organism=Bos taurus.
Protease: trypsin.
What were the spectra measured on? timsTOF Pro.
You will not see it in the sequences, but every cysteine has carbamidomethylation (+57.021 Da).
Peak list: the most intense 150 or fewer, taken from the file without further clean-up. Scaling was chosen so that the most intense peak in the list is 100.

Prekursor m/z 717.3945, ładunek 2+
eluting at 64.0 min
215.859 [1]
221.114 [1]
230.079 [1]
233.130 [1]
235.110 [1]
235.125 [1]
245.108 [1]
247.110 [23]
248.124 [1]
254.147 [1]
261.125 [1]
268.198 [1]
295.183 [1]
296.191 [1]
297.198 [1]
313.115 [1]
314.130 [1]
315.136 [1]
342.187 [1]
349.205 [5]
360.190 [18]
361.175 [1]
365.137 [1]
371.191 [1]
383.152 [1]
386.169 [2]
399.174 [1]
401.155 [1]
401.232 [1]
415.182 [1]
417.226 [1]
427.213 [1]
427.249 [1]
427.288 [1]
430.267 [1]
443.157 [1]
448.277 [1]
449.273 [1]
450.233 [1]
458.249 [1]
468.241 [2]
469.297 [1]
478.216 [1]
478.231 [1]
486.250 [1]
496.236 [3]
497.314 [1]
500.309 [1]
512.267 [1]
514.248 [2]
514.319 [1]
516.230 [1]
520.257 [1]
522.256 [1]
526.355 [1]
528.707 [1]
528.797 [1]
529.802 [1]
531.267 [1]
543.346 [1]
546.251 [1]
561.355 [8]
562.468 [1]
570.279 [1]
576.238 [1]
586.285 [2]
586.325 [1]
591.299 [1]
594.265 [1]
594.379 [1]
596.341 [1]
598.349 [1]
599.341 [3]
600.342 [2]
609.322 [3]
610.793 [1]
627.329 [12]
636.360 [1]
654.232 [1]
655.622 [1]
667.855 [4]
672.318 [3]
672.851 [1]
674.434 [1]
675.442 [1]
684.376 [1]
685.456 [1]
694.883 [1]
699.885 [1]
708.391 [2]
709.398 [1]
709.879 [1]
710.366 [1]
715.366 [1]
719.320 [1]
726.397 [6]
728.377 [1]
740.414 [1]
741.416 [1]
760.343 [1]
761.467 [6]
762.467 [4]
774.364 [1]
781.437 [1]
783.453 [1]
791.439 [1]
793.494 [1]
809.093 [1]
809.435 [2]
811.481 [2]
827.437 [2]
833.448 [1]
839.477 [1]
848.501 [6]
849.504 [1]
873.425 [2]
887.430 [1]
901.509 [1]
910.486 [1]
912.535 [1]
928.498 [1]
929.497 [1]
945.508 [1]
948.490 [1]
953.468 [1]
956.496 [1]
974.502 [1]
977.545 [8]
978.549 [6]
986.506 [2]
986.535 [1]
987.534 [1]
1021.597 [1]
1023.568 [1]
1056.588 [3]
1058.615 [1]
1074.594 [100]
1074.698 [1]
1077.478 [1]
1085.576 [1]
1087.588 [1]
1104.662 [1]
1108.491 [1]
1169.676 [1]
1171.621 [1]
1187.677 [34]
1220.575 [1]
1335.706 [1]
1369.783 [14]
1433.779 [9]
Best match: VM[Oxidation]LPESSLLVTTK
Reliability: 99%
PTMs: oxidation on M2
Chemical formula: C63H112N14O21S
Monoisotopic mass: 1432.7847 Da
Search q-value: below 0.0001
Protein's organism: Bos taurus
Observed mass: 1432.774 Da
Matched peaks:
| m/z | ion |
|---|---|
| 1074.59 | y10 |
| 1187.68 | y11 |
| 247.11 | b2 |
| 360.19 | b3 |
| 627.33 | PESSLL internal |
| 1433.78 | precursor |
| 977.55 | y9 |
| 561.36 | y5 |
| 761.47 | y7 |
| 848.50 | y8 |
| 978.55 | y9 isotope |
| 349.21 | y3 |
| 762.47 | y7 isotope |
| 667.86 | y12 2+ |
| 609.32 | b6-CH4SO |
| 1056.59 | y10-H2O |
| 986.51 | b9 |
| 873.43 | b8 |
| 586.29 | b5 |
| 514.25 | PESSL internal |
| 809.44 | b8-CH4SO |
| 708.39 | precursor-H2O 2+ |
| 314.13 | PES internal |
| 674.43 | y6 |
| 296.19 | b3-CH4SO |
| 448.28 | y4 |
| 342.19 | b3-H2O |
| 261.13 | M[Oxidation]L internal |
| 1085.58 | b10 |
| 543.35 | y5-H2O |
| 430.27 | y4-H2O |
| 849.50 | y8 isotope |
| 760.34 | b7 |
| 233.13 | M[Oxidation]L-CO internal |
| 528.80 | y10-H2O 2+ |
| 401.23 | SSLL internal |
| 427.29 | LLVT internal |
| 1169.68 | y11-H2O |
| 427.21 | LPES internal |